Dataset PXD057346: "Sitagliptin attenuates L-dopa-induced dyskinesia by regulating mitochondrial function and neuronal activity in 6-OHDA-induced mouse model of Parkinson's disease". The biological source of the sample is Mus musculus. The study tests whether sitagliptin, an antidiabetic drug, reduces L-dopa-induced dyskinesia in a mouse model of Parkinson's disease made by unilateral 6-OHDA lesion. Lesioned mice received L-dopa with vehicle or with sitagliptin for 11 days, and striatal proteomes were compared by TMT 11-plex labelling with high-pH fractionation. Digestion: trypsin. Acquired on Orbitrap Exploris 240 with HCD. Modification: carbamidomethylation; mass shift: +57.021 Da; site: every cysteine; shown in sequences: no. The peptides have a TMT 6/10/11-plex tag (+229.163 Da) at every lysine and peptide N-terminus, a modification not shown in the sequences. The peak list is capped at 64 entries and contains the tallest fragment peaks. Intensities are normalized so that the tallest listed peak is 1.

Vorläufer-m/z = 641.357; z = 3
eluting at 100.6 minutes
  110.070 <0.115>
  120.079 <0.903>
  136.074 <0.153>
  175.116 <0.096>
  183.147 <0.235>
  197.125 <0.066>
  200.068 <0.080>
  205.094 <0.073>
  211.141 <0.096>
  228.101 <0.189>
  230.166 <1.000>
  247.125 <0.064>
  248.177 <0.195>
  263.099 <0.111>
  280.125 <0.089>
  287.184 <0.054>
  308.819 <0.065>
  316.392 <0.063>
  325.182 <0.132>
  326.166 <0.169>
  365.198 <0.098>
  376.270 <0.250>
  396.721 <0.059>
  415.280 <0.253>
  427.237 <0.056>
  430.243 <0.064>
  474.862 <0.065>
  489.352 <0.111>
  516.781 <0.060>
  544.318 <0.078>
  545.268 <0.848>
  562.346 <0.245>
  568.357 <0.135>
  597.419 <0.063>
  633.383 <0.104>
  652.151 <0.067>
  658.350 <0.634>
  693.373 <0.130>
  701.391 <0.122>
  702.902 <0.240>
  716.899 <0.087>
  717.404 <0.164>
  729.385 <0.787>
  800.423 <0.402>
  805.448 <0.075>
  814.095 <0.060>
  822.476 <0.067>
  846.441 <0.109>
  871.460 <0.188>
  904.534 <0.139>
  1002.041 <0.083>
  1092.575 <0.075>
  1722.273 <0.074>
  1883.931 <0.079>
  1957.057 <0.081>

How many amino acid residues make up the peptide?
14 amino acid residues.

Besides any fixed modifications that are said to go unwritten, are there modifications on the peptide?
Yes, report deamidation on N3.

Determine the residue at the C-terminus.
That is phenylalanine (F).

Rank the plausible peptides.
1. EAN(deam)LAAAFGKPINF, probability 0.99

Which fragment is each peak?
| m/z | ion |
|---|---|
| 120.079 | F immonium |
| 183.147 | PI-CO internal |
| 205.094 | FG internal |
| 211.141 | PI internal |
| 230.166 | tag ion |
| 263.099 | y2-NH3 |
| 280.125 | y2 |
| 325.182 | PIN internal |
| 415.280 | GK internal |
| 430.243 | b2 |
| 545.268 | b3 |
| 562.346 | FGK internal |
| 633.383 | AFGK internal |
| 658.350 | b4 |
| 701.391 | a5 |
| 716.899 | b10++ |
| 729.385 | b5 |
| 800.423 | b6 |
| 871.460 | b7 |
| 904.534 | y6 |

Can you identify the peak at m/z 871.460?
The signal at m/z 871.460 is annotated b7: the first 7 residues (EANLAAA), charge 1+.

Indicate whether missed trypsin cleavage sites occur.
There are none.

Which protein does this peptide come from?
Dihydrolipoyl dehydrogenase, mitochondrial (Dld, O08749), residues 496 to 509.

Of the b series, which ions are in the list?
b2, b3, b4, b5, b6, b7 and b10.